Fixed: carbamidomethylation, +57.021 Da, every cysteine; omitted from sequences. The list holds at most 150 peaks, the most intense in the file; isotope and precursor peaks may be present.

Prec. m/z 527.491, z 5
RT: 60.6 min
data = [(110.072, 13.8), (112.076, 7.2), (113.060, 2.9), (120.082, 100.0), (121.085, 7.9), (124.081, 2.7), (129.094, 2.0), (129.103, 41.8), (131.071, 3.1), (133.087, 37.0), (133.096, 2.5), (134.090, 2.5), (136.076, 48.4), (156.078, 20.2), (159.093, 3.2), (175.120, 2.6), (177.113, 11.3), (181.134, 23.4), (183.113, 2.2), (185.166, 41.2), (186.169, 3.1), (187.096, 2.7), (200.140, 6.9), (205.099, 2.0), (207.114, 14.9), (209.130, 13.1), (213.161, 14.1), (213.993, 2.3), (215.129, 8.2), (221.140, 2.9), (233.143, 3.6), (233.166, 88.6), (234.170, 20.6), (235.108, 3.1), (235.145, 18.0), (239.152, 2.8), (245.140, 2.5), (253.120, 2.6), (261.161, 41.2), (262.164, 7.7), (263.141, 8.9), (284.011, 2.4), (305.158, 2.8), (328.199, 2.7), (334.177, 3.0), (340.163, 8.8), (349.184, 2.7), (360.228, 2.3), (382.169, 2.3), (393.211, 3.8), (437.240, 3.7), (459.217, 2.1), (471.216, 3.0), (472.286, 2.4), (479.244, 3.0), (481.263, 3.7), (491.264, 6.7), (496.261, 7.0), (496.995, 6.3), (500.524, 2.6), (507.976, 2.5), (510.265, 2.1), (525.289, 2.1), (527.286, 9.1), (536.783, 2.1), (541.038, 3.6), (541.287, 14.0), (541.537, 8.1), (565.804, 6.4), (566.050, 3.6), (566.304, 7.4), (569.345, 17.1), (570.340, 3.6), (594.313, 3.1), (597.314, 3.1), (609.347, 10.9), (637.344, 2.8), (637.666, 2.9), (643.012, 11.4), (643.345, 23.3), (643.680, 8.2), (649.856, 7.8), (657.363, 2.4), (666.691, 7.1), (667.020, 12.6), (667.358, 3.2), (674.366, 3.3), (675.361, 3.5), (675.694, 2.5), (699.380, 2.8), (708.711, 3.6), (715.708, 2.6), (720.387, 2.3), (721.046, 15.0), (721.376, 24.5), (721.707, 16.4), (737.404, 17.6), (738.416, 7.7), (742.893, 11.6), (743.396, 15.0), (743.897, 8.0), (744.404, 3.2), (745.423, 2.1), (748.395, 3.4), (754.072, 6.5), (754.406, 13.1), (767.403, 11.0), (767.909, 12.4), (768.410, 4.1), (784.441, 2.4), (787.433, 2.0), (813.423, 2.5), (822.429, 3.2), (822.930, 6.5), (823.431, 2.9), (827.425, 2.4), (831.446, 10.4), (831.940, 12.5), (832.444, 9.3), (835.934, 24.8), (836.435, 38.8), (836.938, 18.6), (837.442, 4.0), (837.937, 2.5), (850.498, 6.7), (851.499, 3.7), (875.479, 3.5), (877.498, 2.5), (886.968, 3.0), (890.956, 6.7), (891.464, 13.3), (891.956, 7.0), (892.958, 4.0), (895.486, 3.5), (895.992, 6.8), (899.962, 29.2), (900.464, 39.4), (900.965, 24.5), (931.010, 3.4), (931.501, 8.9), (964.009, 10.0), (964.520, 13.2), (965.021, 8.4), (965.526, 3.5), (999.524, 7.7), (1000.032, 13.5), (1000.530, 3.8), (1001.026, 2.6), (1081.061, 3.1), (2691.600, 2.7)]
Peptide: LFLVYAKQWWREYLQIRPSH
Estimated confidence: almost certain
Competing matches: -
Theoretical neutral mass: 2632.4067 Da; Share of listed intensity explained: 66%; From protein: Centrosomal protein of 76 kDa (CEP76, Q8TAP6); Protein's organism: Homo sapiens; Precursor neutral mass: 2632.419 Da; Residues whose order the peaks leave open: L1-F2, R11-Y13, P18-S19
Annotated peaks: imm H = 110.072; imm F = 120.082; imm F 13C = 121.085; imm Y = 136.076; y1 = 156.078; imm W = 159.093; LV-CO internal = 185.166; LV-CO internal 13C = 186.169; AK internal = 200.140; YA-CO internal = 207.114; LV internal = 213.161; a2 = 233.166; a2 13C = 234.170; YA internal = 235.108; VY-CO internal = 235.145; b2 = 261.161; b2 13C = 262.164; VY internal = 263.141; AKQ internal = 328.199; VYA internal = 334.177; y3 = 340.163; FLV internal = 360.228; y4-NH3 = 479.244; YAKQ internal = 491.264; y4 = 496.261; y5 = 609.347; y14³⁺ = 643.012; y14³⁺ 13C = 643.345; y14³⁺ 13C2 = 643.680; y10²⁺ = 649.856; y15³⁺ = 666.691; y15³⁺ 13C = 667.020; y15³⁺ 13C2 = 667.358; y6-NH3 = 720.387; y16³⁺ = 721.046; y16³⁺ 13C = 721.376; y16³⁺ 13C2 = 721.707; y6 = 737.404; y11²⁺ = 742.893; y11²⁺ 13C = 743.396; y11²⁺ 13C2 = 743.897; y11²⁺ 13C3 = 744.404; y17³⁺ = 754.072; y17³⁺ 13C = 754.406; y12-NH3²⁺ = 827.425; y12²⁺ = 835.934; y12²⁺ 13C = 836.435; y12²⁺ 13C2 = 836.938; y12²⁺ 13C3 = 837.442; y7 = 850.498; y7 13C = 851.499; y13-H2O²⁺ = 890.956; y13-H2O²⁺ 13C = 891.464; y13²⁺ = 899.962; y13²⁺ 13C = 900.464; y13²⁺ 13C2 = 900.965; y14²⁺ = 964.009; y15²⁺ = 999.524; y15²⁺ 13C = 1000.032; y15²⁺ 13C2 = 1000.530; y15²⁺ 13C3 = 1001.026; y16²⁺ = 1081.061

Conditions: Source species: Homo sapiens. Acquired with HCD fragmentation.